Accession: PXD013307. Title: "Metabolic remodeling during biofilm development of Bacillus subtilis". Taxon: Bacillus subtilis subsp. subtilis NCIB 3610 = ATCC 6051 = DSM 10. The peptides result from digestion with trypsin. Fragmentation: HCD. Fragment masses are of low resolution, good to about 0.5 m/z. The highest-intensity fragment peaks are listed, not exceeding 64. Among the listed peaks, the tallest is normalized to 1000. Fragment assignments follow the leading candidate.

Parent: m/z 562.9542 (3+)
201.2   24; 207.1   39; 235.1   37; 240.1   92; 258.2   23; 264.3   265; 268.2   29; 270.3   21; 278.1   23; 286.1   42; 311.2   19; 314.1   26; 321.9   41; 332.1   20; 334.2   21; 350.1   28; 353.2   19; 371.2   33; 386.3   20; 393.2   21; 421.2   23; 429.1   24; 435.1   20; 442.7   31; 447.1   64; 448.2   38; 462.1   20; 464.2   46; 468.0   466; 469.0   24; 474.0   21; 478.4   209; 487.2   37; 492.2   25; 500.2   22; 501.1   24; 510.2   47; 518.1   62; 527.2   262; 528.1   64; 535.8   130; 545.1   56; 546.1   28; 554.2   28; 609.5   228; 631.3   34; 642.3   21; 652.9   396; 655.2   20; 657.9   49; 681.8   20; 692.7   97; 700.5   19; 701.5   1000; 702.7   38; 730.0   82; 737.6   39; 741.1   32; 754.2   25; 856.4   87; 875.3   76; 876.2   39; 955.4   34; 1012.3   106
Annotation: y4 = 527.2, y4(2+) = 264.3, y5 +D = 642.3, y7(2+) +IE = 442.7, y8(2+) +A = 478.4, y9(2+) +D = 535.8, y10(2+) +F = 609.5, y11(2+) +S = 652.9, y12(2+) +P = 701.5, y12(3+) = 468.0, b3 +EGV = 286.1, b3-H2O = 268.2, a3 = 258.2, y12-H2O(2+) or y12-NH3(2+) = 692.7, y4 13C = 528.1
Proposed sequence: EGVPSFDAIEDPVRR
How sure: 99%
PTMs: none
Formula: C73H115N21O25
Monoisotopic mass: 1685.8373 Da
Mass error: +2.1 ppm
Matched intensity: 65%
Protein: Probable ribosomal RNA small subunit methyltransferase B (rsmB, P94464)
Residues: 129-143
Order not fixed by the main ion series: E1-V3, I9-E10, P12-R15